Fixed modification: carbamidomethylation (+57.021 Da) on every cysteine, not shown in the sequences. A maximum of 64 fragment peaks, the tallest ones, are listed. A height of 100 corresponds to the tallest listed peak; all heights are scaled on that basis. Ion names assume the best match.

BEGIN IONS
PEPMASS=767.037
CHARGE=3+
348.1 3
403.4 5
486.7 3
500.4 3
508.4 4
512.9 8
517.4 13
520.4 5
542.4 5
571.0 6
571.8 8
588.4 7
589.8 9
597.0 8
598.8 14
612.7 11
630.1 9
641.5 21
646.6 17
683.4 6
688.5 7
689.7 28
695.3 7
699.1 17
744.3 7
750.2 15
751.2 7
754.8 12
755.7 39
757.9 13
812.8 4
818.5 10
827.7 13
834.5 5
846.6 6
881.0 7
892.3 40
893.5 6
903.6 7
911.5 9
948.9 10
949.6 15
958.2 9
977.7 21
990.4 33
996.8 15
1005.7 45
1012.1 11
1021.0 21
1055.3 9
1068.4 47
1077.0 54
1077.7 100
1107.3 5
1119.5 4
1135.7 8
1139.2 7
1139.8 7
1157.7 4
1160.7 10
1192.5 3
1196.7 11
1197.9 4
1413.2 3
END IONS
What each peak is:
403.4 y(3) +LE[Methyl]K
517.4 y(4) +N
903.6 y(7) +EQE
990.4 y(8) +S
1160.7 y(10) +GL
911.5 b(8)
512.9 b(9)²⁺ +I
1139.8 b(10) +D
1196.7 b(11) +G
598.8 b(11)²⁺
699.1 b(13)²⁺ +LS
827.7 b(15)²⁺ +EQ
892.3 b(16)²⁺ +E
948.9 b(17)²⁺ +N
1005.7 b(18)²⁺ +L
1077.0 b(19)²⁺ +E[Methyl]
500.4 y(4)-NH3
589.8 b(11)-H2O²⁺
754.8 b(14)-H2O²⁺
818.5 b(15)-H2O²⁺
996.8 b(18)-H2O²⁺
1068.4 b(19)-H2O²⁺
641.5 a(6)
646.6 y(5) or b(12)-H2O²⁺
1197.9 b(11) iso1
ID: SEHEVSEIIDGLSEQENLE[Methyl]K
Certainty: probable, 90%
Mods: methylation on E19
Calculated monoisotopic mass: 2298.0863 Da
Bonds covered: 11 of 19
Species: Homo sapiens
Observed mass: 2298.089 Da
Order not fixed by the main ion series: S1-I8, E14-Q15

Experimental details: This one is from Homo sapiens. The sample: strain: MCF-7; material: cells; extract: immunoprecipitate, in-gel trypsin digest. Proteins were digested with trypsin. The fragment scans are low resolution (about ±0.5 m/z).